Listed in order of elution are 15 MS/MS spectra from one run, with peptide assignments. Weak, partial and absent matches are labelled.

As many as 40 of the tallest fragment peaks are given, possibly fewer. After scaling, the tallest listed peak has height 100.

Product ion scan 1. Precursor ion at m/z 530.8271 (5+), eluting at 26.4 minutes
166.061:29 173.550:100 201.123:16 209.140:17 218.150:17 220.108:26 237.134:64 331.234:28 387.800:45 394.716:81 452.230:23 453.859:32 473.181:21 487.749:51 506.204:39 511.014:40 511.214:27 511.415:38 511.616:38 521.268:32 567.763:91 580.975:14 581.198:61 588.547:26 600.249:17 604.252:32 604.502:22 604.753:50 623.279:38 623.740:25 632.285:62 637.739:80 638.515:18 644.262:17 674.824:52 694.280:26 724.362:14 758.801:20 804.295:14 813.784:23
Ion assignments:
  218.150 y2
  331.234 y3
  394.716 y7++
  452.230 y8++
  487.749 y9++
  567.763 y10++
  632.285 y11++
  511.014 y21^5
  237.134 b2
  581.198 b9++
  387.800 b9+++
  637.739 b10++
  694.280 b11++
  758.801 b12++
  506.204 b12+++
  201.123 y2-NH3
  623.279 y11-H2O++
  209.140 a2
  511.214 y21^5 M+1
  511.415 y21^5 M+2
  511.616 y21^5 M+3
Leading candidate: VHKEC(cam)C(cam)HGDLLEC(cam)ADDRADLAK, carrying a calcium ion in place of two protons (+37.947 Da) at an undetermined site
Assignment confidence: 0.40

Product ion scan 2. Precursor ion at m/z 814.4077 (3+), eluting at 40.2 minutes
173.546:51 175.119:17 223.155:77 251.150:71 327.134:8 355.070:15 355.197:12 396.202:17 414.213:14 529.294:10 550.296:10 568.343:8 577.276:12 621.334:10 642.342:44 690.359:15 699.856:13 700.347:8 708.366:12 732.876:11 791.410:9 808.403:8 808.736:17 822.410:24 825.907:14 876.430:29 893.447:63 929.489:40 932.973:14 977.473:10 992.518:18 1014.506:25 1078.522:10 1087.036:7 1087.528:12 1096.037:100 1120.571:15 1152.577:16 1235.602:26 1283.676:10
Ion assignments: no assignments
Leading candidate: not identified

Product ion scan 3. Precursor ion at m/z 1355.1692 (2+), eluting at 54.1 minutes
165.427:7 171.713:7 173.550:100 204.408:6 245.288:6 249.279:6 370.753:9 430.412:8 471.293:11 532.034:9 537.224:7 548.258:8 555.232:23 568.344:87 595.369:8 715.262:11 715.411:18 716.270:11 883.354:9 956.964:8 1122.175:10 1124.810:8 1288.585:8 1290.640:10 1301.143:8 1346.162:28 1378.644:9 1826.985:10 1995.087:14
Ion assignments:
  471.293 y4
  568.344 y5
  715.411 y6
  555.232 b4
  715.262 b5
  883.354 b7
  537.224 b4-H2O
  1346.162 precursor-NH3++
  716.270 b5 M+1
Leading candidate: EC(cam)HKC(cam)PAPNLEGGPSVFIFPPNIK as its M+1 isotope
Assignment confidence: 0.90
Calculated monoisotopic mass: 2707.3251 Da

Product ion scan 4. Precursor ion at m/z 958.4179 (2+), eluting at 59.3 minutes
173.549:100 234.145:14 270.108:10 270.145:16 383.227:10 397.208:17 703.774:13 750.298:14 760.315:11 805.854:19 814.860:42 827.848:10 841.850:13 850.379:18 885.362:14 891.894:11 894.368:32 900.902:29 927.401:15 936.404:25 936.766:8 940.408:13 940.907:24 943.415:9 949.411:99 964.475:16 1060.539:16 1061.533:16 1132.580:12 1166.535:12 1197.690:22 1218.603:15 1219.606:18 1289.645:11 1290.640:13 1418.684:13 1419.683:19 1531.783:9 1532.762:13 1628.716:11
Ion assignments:
  234.145 y2
  397.208 y3
  964.475 y8
  1166.535 y10
  1628.716 y14
  814.860 y14++
  850.379 y15++
  900.902 y16++
  750.298 b7
  805.854 y14-H2O++
  891.894 y16-H2O++
  270.108 b3-H2O
  949.411 precursor-H2O++
  270.145 internal TAP
Leading candidate: DTAPVLDSDGSYFIYSK plus a calcium ion in place of two protons (+37.947 Da), site not determined
Assignment confidence: 0.40

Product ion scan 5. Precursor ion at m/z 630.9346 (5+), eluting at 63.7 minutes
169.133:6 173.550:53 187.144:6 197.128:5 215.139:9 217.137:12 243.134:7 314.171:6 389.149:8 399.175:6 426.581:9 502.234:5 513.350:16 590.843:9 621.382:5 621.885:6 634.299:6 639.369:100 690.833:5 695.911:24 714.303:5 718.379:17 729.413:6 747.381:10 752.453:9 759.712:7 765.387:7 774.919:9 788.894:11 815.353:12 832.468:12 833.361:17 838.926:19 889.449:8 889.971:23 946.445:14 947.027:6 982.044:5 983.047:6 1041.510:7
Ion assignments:
  513.350 y4
  590.843 y10++
  639.369 y11++
  426.581 y11+++
  695.911 y12++
  752.453 y13++
  832.468 y14++
  982.044 y17++
  833.361 b9
  946.445 b10
  714.303 b8-H2O
  815.353 b9-H2O
  1041.510 b11-H2O
  187.144 internal TL-CO
  197.128 internal TL-H2O
  215.139 internal TL
  243.134 internal LE
  314.171 internal LEA
  389.149 internal LDC(cam)
  502.234 internal LDC(cam)I
Leading candidate: KDGS(fo)ASGTTLLEALDC(cam)ILPPTRPTDKPLR
Assignment confidence: 0.10
Could also be: KDGSAS(fo)GTTLLEALDC(cam)ILPPTRPTDKPLR (prob. 0.10); (fo)-KDGSASGTTLLEALDC(cam)ILPPTRPTDKPLR (prob. 0.10); KDGSASGT(fo)TLLEALDC(cam)ILPPTRPTDKPLR (prob. 0.05)

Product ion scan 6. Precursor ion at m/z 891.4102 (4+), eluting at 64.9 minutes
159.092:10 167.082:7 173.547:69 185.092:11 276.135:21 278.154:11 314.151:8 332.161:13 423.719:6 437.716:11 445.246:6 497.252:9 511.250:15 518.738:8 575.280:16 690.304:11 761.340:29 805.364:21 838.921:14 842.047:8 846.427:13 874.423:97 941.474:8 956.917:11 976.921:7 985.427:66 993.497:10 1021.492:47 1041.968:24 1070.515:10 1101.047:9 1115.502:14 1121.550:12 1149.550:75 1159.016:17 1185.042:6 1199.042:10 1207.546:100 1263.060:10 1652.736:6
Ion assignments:
  278.154 y2
  941.474 y8
  1070.515 y9
  1652.736 y14
  956.917 y16++
  985.427 y17++
  1041.968 y18++
  1115.502 y19++
  1159.016 y20++
  1207.546 y21++
  805.364 y21+++
  690.304 b5
  761.340 b6
  874.423 b7
  437.716 b7++
  1021.492 b8
  511.250 b8++
  1149.550 b9
  575.280 b9++
  976.921 y17-NH3++
  1199.042 y21-NH3++
  1263.060 y22-NH3++
  846.427 a7
  993.497 a8
  1121.550 a9
  167.082 internal PS-H2O
  185.092 internal PS
  276.135 internal FQ
  314.151 internal PSF-H2O
  332.161 internal PSF
  445.246 internal PSFL
Leading candidate: FRC(cam)PEALFQPSFLGMES(fo)C(cam)GIHETTFNSIMK
Assignment confidence: 0.35

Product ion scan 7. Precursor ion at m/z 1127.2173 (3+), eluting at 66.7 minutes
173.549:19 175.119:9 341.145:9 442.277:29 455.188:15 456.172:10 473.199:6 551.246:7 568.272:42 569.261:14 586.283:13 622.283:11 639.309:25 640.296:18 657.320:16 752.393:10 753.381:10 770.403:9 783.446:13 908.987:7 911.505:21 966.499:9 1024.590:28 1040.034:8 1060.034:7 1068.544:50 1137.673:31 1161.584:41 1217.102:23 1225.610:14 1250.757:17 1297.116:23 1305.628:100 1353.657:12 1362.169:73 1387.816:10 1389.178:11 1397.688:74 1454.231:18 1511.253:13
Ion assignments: no assignments
Leading candidate: unidentified

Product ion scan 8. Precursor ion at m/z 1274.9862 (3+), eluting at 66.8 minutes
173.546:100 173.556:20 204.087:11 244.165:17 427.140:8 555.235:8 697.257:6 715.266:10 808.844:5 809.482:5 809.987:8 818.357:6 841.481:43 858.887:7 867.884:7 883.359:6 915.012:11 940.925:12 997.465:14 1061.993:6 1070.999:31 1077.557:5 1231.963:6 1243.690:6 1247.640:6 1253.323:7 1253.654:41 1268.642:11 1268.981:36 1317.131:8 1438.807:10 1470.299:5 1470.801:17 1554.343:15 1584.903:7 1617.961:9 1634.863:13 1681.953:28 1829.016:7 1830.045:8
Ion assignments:
  244.165 y2
  1584.903 y14
  1681.953 y15
  841.481 y15++
  1829.016 y16
  915.012 y16++
  1243.690 y23++
  1470.299 y27++
  1554.343 y29++
  427.140 b3
  555.235 b4
  715.266 b5
  883.359 b7
  940.925 b17++
  997.465 b18++
  1070.999 b19++
  1617.961 y15-CH4SO
  809.482 y15-CH4SO++
  697.257 b5-H2O
  808.844 b15-H2O++
  1061.993 b19-H2O++
  1253.323 precursor-CH4SO+++
  1268.642 precursor-H2O+++
  1268.981 precursor-NH3+++
  809.987 y15-CH4SO++ M+1
  1253.654 precursor-CH4SO+++ M+1
  1470.801 y27++ M+1
Leading candidate: EC(cam)HKC(cam)PAPNLEGGPSVFIFPPNIKDVLM(ox)ISLTPK as its M+1 isotope
Assignment confidence: 0.90
Calculated monoisotopic mass: 3820.9354 Da

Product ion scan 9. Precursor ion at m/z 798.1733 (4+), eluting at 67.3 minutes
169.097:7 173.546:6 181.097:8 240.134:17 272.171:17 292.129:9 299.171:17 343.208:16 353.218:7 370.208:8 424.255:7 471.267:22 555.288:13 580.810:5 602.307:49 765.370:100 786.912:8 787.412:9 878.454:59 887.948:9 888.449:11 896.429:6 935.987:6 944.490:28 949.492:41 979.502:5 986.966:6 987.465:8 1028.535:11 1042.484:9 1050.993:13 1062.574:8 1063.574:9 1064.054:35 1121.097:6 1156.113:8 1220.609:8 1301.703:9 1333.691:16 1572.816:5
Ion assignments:
  272.171 y2
  343.208 y3
  471.267 y4
  602.307 y5
  765.370 y6
  878.454 y7
  949.492 y8
  1062.574 y9
  1301.703 y12
  299.171 b3
  370.208 b4
  555.288 b6
  887.948 b17++
  944.490 b18++
  1028.535 b20++
  1064.054 b21++
  1156.113 b23++
  169.097 internal PA
  240.134 internal PAA
  353.218 internal LPAA
  424.255 internal PAALA
  888.449 b17++ M+1
  1063.574 y9 M+1
Leading candidate: GLQAGQPNLILC(cam)GHSEVLPAALAIYMQAPR as its M+1 isotope
Assignment confidence: 0.90
Calculated monoisotopic mass: 3187.6634 Da

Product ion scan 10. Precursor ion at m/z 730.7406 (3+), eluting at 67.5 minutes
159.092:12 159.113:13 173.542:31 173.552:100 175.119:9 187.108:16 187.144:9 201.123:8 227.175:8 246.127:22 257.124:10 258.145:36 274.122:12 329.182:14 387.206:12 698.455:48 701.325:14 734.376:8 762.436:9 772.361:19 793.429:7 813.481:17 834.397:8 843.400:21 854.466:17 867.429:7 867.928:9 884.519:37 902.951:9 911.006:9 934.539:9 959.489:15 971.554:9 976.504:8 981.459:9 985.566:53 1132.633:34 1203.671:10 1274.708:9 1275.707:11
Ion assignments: no assignments
Leading candidate: unidentified

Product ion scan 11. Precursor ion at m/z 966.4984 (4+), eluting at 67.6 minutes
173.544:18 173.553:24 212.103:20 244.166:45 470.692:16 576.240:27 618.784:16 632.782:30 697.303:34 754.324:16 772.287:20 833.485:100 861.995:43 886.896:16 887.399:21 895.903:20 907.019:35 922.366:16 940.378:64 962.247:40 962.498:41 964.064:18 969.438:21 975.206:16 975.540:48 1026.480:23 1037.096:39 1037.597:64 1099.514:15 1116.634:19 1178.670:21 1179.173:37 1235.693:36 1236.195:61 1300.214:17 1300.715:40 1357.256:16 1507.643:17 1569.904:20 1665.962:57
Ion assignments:
  244.166 y2
  1116.634 y10
  1665.962 y15
  833.485 y15++
  907.019 y16++
  1037.096 y18++
  1178.670 y21++
  1235.693 y23++
  1300.214 y24++
  975.206 y27+++
  772.287 b5
  940.378 b7
  470.692 b7++
  576.240 b9++
  632.782 b10++
  697.303 b11++
  1507.643 b13
  754.324 b13++
  895.903 b16++
  969.438 b17++
  1099.514 b19++
  922.366 b7-H2O
  886.896 b16-H2O++
  962.247 precursor-NH3++++
  212.103 internal PN
  887.399 b16-H2O++ M+1
  962.498 precursor-NH3++++ M+1
  975.540 y27+++ M+1
  1037.597 y18++ M+1
  1179.173 y21++ M+1
  1236.195 y23++ M+1
  1300.715 y24++ M+1
Leading candidate: EC(cam)HK(cam)C(cam)PAPNLEGGPSVFIFPPNIKDVLMISLTPK
Assignment confidence: 0.15
Could also be: EC(cam)H(cam)KC(cam)PAPNLEGGPSVFIFPPNIKDVLMISLTPK (prob. 0.15); (cam)-EC(cam)HKC(cam)PAPNLEGGPSVFIFPPNIKDVLMISLTPK (prob. 0.05)

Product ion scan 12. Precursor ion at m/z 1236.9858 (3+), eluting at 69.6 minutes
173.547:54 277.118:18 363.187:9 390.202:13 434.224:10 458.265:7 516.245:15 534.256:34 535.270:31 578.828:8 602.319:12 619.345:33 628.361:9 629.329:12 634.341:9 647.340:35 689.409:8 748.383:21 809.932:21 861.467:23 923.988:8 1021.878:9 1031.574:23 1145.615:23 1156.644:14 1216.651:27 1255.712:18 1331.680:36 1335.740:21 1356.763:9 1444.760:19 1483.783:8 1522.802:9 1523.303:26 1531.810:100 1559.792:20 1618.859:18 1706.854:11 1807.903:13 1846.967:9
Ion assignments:
  363.187 y3
  434.224 y4
  535.270 y5
  634.341 y6
  748.383 y7
  861.467 y8
  1031.574 y10
  1145.615 y11
  1216.651 y12
  1331.680 y13
  1444.760 y14
  1559.792 y15
  1706.854 y16
  1807.903 y17
  1531.810 y29++
  277.118 b2
  390.202 b3
  534.256 b5
  647.340 b6
  1335.740 b13
  1522.802 y29-H2O++
  1523.303 y29-NH3++
  516.245 b5-H2O
  629.329 b6-H2O
  619.345 a6
Leading candidate: FELSGIPPAPR(me)GVPQIEVTFDIDANGILNVTATDK
Assignment confidence: 0.80

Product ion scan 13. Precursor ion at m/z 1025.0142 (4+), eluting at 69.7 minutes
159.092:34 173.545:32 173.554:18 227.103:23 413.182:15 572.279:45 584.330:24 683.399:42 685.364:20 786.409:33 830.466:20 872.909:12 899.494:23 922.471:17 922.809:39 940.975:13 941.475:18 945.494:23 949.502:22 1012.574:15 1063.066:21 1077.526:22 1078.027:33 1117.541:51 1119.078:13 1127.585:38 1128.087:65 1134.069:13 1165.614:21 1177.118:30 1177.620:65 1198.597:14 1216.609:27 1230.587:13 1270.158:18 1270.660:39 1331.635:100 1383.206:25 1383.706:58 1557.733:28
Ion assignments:
  572.279 y5
  685.364 y6
  786.409 y7
  899.494 y8
  1012.574 y9
  949.502 y17++
  1063.066 y19++
  1127.585 y20++
  1177.118 y21++
  1270.158 y22++
  1383.206 y24++
  922.471 y24+++
  584.330 b4
  683.399 b5
  830.466 b6
  945.494 b7
  1117.541 b9
  1216.609 b10
  1331.635 b11
  1557.733 b13
  1119.078 y20-NH3++
  1198.597 b10-H2O
  227.103 internal PE
  413.182 internal PEW
  159.092 imm(W)
  922.809 y24+++ M+1
  1128.087 y20++ M+1
  1177.620 y21++ M+1
  1270.660 y22++ M+1
  1383.706 y24++ M+1
Leading candidate: RQWIVFDGDVDPEWVENLNSVLDDNKLLTLPNGER as its M+1 isotope
Assignment confidence: 0.99
Calculated monoisotopic mass: 4095.0338 Da

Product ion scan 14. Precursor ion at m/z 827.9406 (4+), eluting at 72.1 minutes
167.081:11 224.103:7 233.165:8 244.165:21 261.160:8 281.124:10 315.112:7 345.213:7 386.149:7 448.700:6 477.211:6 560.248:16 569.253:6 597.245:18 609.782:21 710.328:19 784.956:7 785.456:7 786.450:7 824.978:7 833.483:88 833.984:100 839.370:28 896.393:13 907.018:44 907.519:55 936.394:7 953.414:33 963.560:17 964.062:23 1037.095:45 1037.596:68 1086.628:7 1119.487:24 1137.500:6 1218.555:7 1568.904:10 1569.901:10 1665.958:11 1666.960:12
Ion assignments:
  244.165 y2
  345.213 y3
  1568.904 y14
  784.956 y14++
  1665.958 y15
  833.483 y15++
  907.018 y16++
  963.560 y17++
  1037.095 y18++
  1086.628 y19++
  315.112 b2
  386.149 b3
  597.245 b5
  710.328 b6
  839.370 b7
  896.393 b8
  953.414 b9
  1137.500 b11
  824.978 y15-NH3++
  936.394 b9-NH3
  1119.487 b11-H2O
  1218.555 b12-H2O
  569.253 a5
  233.165 internal FI-CO
  261.160 internal FI
  785.456 y14++ M+1
  833.984 y15++ M+1
  907.519 y16++ M+1
  964.062 y17++ M+1
  1037.596 y18++ M+1
  1569.901 y14 M+1
  1666.960 y15 M+1
Leading candidate: (cam)-C(cam)PAPNLEGGPSVFIFPPNIKDVLMISLTPK
Assignment confidence: 0.70

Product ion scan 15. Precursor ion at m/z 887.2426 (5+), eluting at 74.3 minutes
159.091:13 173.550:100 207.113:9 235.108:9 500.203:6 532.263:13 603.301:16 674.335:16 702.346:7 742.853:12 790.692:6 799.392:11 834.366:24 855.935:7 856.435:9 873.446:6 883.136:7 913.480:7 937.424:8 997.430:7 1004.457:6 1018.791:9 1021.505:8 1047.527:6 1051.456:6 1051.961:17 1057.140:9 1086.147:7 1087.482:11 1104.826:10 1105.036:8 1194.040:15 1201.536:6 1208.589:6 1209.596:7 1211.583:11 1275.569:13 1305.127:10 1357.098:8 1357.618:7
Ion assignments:
  1004.457 y8
  1211.583 y21++
  742.853 b15++
  799.392 b16++
  855.935 b17++
  937.424 b9-NH3
  159.091 imm(W)
  856.435 b17++ M+1
Leading candidate: NKDHGMLSAAASLGMILLWDVDGGLTQIDKYLYSSEDYIK as its M+1 isotope
Assignment confidence: 0.55

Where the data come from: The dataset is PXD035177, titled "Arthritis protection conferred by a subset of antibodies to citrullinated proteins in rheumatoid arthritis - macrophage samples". The sample was sourced from Mus musculus. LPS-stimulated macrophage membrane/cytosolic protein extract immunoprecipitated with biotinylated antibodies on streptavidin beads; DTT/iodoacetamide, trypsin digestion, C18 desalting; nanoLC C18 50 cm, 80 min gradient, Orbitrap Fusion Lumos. Sample details: material: macrophage protein extract; treatment: LPS stimulation overnight; dose: 500 ng/ml LPS; extract: immunoprecipitation with biotinylated monoclonal antibody. Digest: trypsin. Mass spectrometer Orbitrap Fusion Lumos, fragmentation HCD.